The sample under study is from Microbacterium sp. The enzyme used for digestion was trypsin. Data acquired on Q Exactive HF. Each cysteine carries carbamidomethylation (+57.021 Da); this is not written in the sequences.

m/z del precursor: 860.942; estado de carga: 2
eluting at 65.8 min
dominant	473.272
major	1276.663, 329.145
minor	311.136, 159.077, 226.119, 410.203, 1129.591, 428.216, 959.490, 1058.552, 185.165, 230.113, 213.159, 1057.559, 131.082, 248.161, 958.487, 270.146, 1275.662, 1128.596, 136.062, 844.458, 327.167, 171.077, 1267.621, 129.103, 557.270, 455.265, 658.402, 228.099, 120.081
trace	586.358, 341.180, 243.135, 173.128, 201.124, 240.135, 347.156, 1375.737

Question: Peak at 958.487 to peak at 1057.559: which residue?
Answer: The match is valine (V): gap 99.072, residue mass 99.068.

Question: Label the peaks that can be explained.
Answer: 120.081 immonium F; 129.103 y1-H2O; 131.082 a2; 159.077 b2; 173.128 int(TV-CO); 201.124 int(TV); 226.119 int(PQ); 228.099 b3-H2O; 230.113 int(QT); 248.161 y2; 327.167 int(PQT); 329.145 b4-H2O; 347.156 b4; 428.216 b5-H2O; 455.265 y4-H2O; 473.272 y4; 586.358 y5; 958.487 y9; 1057.559 y10; 1128.596 y11; 1275.662 y12

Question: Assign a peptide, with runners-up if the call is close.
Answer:
* SASTVFAVDADALPQTK (prob. 0.99)

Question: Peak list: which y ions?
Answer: y2, y4, y5, y9, y10, y11 and y12.